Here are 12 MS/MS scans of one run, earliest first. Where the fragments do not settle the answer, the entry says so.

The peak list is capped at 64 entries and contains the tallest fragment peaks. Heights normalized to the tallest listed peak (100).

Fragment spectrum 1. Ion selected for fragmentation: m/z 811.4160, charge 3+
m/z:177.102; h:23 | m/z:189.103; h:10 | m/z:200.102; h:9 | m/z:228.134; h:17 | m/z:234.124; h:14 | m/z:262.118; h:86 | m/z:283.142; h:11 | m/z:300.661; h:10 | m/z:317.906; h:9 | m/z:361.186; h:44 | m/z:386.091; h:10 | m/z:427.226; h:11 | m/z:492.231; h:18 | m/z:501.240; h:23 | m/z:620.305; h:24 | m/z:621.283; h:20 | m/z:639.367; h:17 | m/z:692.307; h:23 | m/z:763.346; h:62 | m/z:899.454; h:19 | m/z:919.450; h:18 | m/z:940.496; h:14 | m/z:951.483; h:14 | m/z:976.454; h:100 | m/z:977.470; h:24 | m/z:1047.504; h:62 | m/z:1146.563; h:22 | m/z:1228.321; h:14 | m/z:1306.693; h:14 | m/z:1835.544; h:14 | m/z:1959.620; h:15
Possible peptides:
1. (+57.02)-FGVSATPTVVAGAAVAGGVAAESEEK	toss-up, 40%
Matched peaks:
| m/z | ion |
|---|---|
| 177.102 | a1+ |
| 200.102 | int. AGA |
| 228.134 | int. VAG |
| 234.124 | a2+ |
| 262.118 | b2+ |
| 361.186 | b3+ |
| 492.231 | y4+ |
| 501.240 | b5-H2O+ |
| 620.305 | b6+ |
| 621.283 | y5+ |
| 692.307 | y6+ |
| 763.346 | y7+ |
| 899.454 | b9-H2O+ |
| 919.450 | y9+ |
| 976.454 | y10+ |
| 977.470 | y10+ iso1 |
| 1047.504 | y11+ |
| 1146.563 | y12+ |

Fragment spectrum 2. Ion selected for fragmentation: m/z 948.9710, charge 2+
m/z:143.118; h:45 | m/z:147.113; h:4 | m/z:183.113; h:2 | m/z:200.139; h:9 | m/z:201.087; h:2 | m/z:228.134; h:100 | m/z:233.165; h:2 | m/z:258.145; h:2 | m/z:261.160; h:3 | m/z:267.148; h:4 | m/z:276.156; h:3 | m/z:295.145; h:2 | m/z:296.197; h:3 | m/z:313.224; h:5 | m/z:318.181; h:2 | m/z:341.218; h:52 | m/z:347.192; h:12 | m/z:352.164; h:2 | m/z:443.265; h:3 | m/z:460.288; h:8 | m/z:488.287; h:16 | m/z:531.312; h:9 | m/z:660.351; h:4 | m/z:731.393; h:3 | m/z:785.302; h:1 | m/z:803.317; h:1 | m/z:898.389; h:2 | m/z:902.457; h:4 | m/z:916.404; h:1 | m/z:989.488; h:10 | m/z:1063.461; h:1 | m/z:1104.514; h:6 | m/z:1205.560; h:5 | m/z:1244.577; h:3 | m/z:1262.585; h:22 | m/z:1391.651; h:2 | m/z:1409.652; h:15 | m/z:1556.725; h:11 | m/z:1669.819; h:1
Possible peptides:
1. (+57.02)-IGIFFGTDSGNAEAIAEK	likely, 75%
Matched peaks:
| m/z | ion |
|---|---|
| 143.118 | a1+ |
| 147.113 | y1+ |
| 200.139 | a2+ |
| 201.087 | int. AE |
| 228.134 | b2+ |
| 233.165 | int. IF-CO |
| 258.145 | y2-H2O+ |
| 261.160 | int. IF |
| 267.148 | int. FF-CO |
| 276.156 | y2+ |
| 295.145 | int. FF |
| 313.224 | a3+ |
| 318.181 | int. GIF |
| 341.218 | b3+ |
| 347.192 | y3+ |
| 352.164 | int. FFG |
| 460.288 | a4+ |
| 488.287 | b4+ |
| 531.312 | y5+ |
| 660.351 | y6+ |
| 731.393 | y7+ |
| 902.457 | y9+ |
| 989.488 | y10+ |
| 1104.514 | y11+ |
| 1205.560 | y12+ |
| 1244.577 | y13-H2O+ |
| 1262.585 | y13+ |
| 1391.651 | y14-H2O+ |
| 1409.652 | y14+ |
| 1556.725 | y15+ |
| 1669.819 | y16+ |

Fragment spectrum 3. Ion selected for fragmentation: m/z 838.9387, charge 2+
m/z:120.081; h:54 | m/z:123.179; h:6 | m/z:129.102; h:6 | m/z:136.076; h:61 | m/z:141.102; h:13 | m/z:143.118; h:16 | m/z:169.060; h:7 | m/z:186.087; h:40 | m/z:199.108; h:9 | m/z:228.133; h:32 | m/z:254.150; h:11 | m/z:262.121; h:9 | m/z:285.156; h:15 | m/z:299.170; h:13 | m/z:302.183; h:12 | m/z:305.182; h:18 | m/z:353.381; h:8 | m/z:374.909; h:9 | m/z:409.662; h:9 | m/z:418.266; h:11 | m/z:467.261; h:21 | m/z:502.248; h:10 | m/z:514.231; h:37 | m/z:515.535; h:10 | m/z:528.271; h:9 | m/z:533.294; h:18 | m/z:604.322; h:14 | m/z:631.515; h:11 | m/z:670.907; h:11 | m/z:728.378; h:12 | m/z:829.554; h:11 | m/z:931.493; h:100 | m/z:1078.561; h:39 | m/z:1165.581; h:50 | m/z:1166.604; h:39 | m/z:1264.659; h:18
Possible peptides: unassigned

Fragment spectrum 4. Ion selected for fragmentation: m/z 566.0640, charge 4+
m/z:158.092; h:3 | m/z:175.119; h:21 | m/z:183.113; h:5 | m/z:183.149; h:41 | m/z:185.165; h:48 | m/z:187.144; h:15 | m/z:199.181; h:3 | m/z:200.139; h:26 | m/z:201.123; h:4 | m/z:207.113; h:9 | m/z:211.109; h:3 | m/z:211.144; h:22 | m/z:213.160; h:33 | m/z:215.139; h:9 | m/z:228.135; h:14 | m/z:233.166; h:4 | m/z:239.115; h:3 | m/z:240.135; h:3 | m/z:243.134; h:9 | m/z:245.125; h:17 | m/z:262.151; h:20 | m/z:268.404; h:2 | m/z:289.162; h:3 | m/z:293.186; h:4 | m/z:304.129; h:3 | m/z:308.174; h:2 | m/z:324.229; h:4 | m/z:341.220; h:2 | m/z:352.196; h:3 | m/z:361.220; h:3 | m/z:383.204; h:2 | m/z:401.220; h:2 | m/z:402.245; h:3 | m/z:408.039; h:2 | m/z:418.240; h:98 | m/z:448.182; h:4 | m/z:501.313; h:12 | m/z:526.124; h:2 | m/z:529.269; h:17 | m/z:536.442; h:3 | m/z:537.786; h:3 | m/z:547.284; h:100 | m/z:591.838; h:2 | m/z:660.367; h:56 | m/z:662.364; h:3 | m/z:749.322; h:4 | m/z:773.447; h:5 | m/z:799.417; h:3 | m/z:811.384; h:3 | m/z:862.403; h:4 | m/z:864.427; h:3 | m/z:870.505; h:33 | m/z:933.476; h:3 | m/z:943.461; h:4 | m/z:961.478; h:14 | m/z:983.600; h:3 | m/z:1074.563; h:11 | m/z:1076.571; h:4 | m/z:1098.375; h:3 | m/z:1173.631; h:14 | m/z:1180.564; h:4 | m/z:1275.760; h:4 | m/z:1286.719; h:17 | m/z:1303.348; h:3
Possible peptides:
1. IVIDLMGADH(+57.02)GVLPIIEGVSR	long shot, 25%
2. IVIDLM(+57.02)GADHGVLPIIEGVSR	long shot, 20%
3. (+57.02)-IVIDLMGADHGVLPIIEGVSR	long shot, 10%
4. IVID(+57.02)LMGADHGVLPIIEGVSR	long shot, 5%
Localization is not certain.
Matched peaks for the first candidate:
| m/z | ion |
|---|---|
| 158.092 | y1-NH3+ |
| 175.119 | y1+ |
| 183.149 | int. LP-CO |
| 185.165 | a2+ |
| 211.144 | int. LP |
| 213.160 | b2+ |
| 215.139 | int. IE-CO |
| 243.134 | int. IE |
| 245.125 | y2-NH3+ |
| 262.151 | y2+ |
| 324.229 | int. LPI |
| 361.220 | y3+ |
| 418.240 | y4+ |
| 529.269 | y5-H2O+ |
| 537.786 | y20++++ |
| 547.284 | y5+ |
| 660.367 | y6+ |
| 773.447 | y7+ |
| 870.505 | y8+ |

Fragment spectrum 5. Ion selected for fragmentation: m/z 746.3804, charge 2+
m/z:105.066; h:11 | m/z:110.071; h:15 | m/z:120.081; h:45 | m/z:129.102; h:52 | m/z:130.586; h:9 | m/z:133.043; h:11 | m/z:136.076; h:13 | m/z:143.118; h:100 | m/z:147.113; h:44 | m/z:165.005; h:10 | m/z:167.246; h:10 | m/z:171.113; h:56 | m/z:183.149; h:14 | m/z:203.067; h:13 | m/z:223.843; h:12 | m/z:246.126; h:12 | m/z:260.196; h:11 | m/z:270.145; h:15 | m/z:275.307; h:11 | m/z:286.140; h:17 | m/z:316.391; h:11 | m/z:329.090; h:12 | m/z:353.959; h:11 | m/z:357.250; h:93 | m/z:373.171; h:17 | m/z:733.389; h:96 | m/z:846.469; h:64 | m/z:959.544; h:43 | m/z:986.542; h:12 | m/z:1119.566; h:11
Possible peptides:
1. GLDSC(+57.02)IIGGFDPLK	near certain, 99%
Matched peaks:
| m/z | ion |
|---|---|
| 120.081 | F immonium |
| 129.102 | y1-H2O+ |
| 133.043 | C(cam) immonium |
| 143.118 | a2+ |
| 147.113 | y1+ |
| 171.113 | b2+ |
| 203.067 | int. DS |
| 260.196 | y2+ |
| 286.140 | b3+ |
| 357.250 | y3+ |
| 373.171 | b4+ |
| 733.389 | y7+ |
| 846.469 | y8+ |
| 959.544 | y9+ |

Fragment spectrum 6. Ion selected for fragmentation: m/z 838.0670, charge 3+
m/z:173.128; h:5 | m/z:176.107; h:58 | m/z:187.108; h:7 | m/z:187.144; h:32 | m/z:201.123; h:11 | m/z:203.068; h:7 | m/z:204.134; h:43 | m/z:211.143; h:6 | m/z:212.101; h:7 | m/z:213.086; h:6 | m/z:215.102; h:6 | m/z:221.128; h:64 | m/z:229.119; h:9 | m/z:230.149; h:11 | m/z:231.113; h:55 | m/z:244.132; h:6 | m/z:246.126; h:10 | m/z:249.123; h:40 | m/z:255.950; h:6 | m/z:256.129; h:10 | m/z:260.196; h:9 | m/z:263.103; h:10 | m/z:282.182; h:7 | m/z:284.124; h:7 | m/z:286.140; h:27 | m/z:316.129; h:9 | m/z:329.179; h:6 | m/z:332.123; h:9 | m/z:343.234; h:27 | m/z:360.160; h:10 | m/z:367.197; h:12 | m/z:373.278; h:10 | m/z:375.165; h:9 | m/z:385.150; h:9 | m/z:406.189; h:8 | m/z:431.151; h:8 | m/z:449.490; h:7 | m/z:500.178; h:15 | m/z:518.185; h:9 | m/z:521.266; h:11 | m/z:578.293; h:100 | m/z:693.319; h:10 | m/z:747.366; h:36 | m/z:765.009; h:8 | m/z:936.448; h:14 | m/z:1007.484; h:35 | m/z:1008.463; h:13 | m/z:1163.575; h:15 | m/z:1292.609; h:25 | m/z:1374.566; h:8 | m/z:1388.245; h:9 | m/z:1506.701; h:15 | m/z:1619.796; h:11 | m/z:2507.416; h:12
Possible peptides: no confident match

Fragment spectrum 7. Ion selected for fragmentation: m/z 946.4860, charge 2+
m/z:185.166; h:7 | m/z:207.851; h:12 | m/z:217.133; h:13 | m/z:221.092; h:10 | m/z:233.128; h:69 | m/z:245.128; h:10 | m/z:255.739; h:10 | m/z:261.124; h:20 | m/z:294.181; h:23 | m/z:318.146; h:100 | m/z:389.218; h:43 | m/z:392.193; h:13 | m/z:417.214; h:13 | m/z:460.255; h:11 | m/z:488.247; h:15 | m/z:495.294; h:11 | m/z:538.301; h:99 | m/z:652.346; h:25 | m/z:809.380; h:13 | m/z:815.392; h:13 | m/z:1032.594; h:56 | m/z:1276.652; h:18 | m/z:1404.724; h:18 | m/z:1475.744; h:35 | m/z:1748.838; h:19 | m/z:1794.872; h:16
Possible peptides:
1. PYGVAQDEPAVLNPFFK	near certain, 99%
Matched peaks:
| m/z | ion |
|---|---|
| 217.133 | int. PF-CO |
| 221.092 | int. YG |
| 233.128 | a2+ |
| 245.128 | int. PF |
| 261.124 | b2+ |
| 294.181 | y2+ |
| 318.146 | b3+ |
| 389.218 | a4+ |
| 392.193 | int. PFF |
| 417.214 | b4+ |
| 460.255 | a5+ |
| 488.247 | b5+ |
| 495.294 | int. PAVLN |
| 538.301 | y4+ |
| 652.346 | y5+ |
| 1032.594 | y9+ |
| 1276.652 | y11+ |
| 1404.724 | y12+ |
| 1475.744 | y13+ |
| 1794.872 | y16+ |

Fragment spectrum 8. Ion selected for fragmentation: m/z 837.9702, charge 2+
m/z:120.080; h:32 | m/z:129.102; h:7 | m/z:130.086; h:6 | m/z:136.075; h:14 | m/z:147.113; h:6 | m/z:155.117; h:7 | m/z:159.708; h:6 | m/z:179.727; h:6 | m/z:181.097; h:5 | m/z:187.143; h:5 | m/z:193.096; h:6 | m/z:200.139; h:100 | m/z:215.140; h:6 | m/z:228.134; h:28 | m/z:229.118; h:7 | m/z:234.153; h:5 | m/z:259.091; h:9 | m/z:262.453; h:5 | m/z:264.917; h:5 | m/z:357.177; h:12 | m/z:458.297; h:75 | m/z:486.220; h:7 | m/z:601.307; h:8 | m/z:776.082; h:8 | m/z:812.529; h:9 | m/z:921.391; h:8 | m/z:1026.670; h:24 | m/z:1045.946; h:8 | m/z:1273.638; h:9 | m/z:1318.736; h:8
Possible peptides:
1. (+57.02)-GIEEYTILQIPTLK	likely, 70%
Matched peaks:
| m/z | ion |
|---|---|
| 129.102 | y1-H2O+ |
| 130.086 | y1-NH3+ |
| 136.075 | Y immonium |
| 147.113 | y1+ |
| 187.143 | int. TI-CO |
| 200.139 | a2+ |
| 215.140 | int. TI |
| 228.134 | b2+ |
| 259.091 | int. EE |
| 357.177 | b3+ |
| 458.297 | y4+ |
| 486.220 | b4+ |
| 812.529 | y7+ |

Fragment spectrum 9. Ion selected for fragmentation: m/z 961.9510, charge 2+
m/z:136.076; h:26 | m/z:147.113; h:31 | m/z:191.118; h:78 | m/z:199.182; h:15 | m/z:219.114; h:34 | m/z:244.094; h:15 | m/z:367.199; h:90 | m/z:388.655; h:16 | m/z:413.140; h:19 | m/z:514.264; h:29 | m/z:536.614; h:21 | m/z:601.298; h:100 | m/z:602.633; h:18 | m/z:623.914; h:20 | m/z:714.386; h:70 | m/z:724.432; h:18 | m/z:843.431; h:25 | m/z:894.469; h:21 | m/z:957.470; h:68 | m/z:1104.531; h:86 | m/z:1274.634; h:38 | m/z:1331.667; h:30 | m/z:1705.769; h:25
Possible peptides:
1. FAGN(+0.98)GGSGGLFNELSFGYK	very likely, 90%
Matched peaks:
| m/z | ion |
|---|---|
| 136.076 | Y immonium |
| 147.113 | y1+ |
| 191.118 | a2+ |
| 219.114 | b2+ |
| 244.094 | int. NE |
| 367.199 | y3+ |
| 514.264 | y4+ |
| 601.298 | y5+ |
| 714.386 | y6+ |
| 843.431 | y7+ |
| 957.470 | y8+ |
| 1104.531 | y9+ |
| 1274.634 | y11+ |
| 1331.667 | y12+ |

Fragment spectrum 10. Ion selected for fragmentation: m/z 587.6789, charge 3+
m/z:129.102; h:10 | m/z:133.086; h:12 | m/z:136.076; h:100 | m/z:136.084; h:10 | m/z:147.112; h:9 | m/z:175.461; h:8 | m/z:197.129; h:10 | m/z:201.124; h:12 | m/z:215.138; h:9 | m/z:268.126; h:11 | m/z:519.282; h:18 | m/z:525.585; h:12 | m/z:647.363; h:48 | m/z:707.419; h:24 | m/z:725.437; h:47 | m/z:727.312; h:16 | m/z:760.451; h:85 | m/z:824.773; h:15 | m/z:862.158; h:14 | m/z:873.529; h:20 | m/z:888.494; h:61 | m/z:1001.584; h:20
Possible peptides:
1. (+57.02)-SRPLLTYILNMVRK	long shot, 30%
Matched peaks:
| m/z | ion |
|---|---|
| 129.102 | y1-H2O+ |
| 136.076 | Y immonium |
| 147.112 | y1+ |
| 197.129 | int. LT-H2O |
| 215.138 | int. LT |
| 647.363 | y5+ |
| 707.419 | b6-H2O+ |
| 725.437 | b6+ |
| 760.451 | y6+ |
| 873.529 | y7+ |
| 888.494 | b7+ |
| 1001.584 | b8+ |

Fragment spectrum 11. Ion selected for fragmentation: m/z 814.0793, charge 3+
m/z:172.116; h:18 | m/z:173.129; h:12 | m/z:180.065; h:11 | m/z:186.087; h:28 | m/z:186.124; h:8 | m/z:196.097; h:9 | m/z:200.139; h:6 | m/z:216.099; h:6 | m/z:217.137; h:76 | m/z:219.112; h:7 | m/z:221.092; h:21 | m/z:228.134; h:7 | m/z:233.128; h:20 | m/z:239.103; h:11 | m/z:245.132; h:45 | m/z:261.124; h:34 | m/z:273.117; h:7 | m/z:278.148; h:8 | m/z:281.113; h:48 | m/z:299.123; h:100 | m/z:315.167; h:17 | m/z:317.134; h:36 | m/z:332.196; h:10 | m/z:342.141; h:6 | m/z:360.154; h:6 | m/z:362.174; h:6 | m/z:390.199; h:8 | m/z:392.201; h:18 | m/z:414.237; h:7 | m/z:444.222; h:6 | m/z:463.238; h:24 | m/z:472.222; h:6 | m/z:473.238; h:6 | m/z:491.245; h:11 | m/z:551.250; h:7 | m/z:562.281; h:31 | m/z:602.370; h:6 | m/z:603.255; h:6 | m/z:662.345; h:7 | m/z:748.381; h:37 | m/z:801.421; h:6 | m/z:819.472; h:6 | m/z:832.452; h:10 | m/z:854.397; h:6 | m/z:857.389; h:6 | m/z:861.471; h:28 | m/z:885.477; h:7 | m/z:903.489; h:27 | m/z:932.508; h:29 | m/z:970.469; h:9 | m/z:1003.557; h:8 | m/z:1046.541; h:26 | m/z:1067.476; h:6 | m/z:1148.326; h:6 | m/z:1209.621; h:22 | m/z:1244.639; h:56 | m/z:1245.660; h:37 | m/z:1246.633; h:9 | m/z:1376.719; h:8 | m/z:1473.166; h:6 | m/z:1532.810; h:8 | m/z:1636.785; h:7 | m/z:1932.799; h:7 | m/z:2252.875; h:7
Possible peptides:
1. NATSLSADGALNLYNALSVATNEK picked at isotope +3	likely, 70%
2. NATSLSADGALN(+0.98)LYNALSVATNEK picked at isotope +2	long shot, 20%
Either deamidation, or the instrument picked a heavier isotope.
Matched peaks for the first candidate:
| m/z | ion |
|---|---|
| 186.087 | b2+ |
| 390.199 | y3+ |
| 473.238 | y4-H2O+ |
| 491.245 | y4+ |
| 562.281 | y5+ |
| 748.381 | y7+ |
| 861.471 | y8+ |
| 932.508 | y9+ |
| 1046.541 | y10+ |
| 1209.621 | y11+ |
| 1532.810 | y14-NH3+ |

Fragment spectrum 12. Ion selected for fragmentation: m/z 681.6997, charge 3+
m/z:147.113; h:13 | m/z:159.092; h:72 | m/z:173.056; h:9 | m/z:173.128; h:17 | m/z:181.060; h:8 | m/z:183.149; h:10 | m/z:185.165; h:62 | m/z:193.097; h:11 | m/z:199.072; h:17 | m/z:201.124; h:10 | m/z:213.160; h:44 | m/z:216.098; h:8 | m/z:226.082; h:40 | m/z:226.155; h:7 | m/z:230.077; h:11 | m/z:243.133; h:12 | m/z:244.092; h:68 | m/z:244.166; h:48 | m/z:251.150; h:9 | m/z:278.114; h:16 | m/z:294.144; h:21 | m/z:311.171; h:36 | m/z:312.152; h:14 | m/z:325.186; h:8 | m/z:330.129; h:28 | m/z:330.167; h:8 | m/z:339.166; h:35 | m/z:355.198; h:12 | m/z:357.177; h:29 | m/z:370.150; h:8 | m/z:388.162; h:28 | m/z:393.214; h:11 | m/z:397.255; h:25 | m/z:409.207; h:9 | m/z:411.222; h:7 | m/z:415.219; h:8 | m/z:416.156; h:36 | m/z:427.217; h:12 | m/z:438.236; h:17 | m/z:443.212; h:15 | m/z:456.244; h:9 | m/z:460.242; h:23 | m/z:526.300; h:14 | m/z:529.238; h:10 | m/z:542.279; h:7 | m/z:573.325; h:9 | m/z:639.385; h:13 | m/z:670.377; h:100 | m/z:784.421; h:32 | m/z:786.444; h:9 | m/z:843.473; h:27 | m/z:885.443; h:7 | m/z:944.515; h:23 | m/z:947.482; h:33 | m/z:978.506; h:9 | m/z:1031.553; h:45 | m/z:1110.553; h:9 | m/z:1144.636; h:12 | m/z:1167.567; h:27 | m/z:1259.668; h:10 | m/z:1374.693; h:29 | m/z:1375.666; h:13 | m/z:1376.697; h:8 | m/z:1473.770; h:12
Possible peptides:
1. ENIVIVDDLSTGFLEHLK picked at isotope +1	near certain, 98%
Matched peaks:
| m/z | ion |
|---|---|
| 147.113 | y1+ |
| 216.098 | a2+ |
| 226.082 | b2-H2O+ |
| 244.092 | b2+ |
| 330.129 | int. VDD |
| 339.166 | b3-H2O+ |
| 357.177 | b3+ |
| 397.255 | y3+ |
| 438.236 | b4-H2O+ |
| 443.212 | int. IVDD |
| 456.244 | b4+ |
| 526.300 | y4+ |
| 639.385 | y5+ |
| 786.444 | y6+ |
| 843.473 | y7+ |
| 944.515 | y8+ |
| 1031.553 | y9+ |
| 1144.636 | y10+ |
| 1259.668 | y11+ |
| 1374.693 | y12+ |
| 1473.770 | y13+ |

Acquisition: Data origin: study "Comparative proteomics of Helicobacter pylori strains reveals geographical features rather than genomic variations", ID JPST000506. The sample: organism: Helicobacter pylori. Cleavage enzyme: trypsin.